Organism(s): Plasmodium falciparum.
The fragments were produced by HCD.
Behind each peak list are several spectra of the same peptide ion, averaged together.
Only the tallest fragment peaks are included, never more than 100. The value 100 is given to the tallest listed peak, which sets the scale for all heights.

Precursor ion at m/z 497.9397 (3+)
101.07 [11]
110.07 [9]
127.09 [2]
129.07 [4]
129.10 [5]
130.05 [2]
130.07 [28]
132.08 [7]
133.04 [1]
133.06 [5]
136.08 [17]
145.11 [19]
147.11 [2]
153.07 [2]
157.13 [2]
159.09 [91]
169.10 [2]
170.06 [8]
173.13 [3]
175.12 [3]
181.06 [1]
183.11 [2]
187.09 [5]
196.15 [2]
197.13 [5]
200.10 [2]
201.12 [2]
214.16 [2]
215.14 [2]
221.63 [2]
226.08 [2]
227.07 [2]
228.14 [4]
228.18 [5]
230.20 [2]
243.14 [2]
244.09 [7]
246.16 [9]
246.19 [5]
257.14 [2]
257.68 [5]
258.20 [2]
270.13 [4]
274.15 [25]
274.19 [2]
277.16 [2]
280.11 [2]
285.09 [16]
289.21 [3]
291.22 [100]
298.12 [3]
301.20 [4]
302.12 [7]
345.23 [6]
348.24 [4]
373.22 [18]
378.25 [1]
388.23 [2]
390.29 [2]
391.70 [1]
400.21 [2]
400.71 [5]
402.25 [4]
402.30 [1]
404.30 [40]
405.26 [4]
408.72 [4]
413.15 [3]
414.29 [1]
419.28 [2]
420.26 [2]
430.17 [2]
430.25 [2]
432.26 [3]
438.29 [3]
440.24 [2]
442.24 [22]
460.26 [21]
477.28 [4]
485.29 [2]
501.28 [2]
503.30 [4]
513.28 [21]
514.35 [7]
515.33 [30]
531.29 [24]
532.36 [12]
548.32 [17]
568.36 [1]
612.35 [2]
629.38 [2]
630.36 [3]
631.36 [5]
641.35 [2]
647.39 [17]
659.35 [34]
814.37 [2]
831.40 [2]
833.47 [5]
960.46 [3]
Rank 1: (itraq4)-EVSAQWDQLK(itraq4) (99%)
Modified residues: an iTRAQ 4-plex tag on the N-terminus and an iTRAQ 4-plex tag on K10 | Formula: C61[13C]6H106N16[15N]2O20 | Monoisotopic mass: 1490.7973 Da | Explained intensity: 68% | Backbone bonds with an ion: 9 of 9 | Order not fixed by the main ion series: none
Annotated peaks: imm Q (101.07), whole tag (145.11), imm W (159.09), internal AQ (200.10), internal DQ (244.09), a1 (246.16), b1 (274.15), y1-NH3 (274.19), y1 (291.22), internal WD (302.12), a2 (345.23), b2 (373.22), y2 (404.30), y5-NH3++ (408.72), internal QWD (430.17), a3 (432.26), b3-H2O (442.24), b3 (460.26), a4 (503.30), b4-H2O (513.28), y3-H2O (514.35), y3-NH3 (515.33), b4 (531.29), y3 (532.36), y4-H2O (629.38), y4-NH3 (630.36), a5 (631.36), y4 (647.39), b5 (659.35), y5 (833.47), b7 (960.46)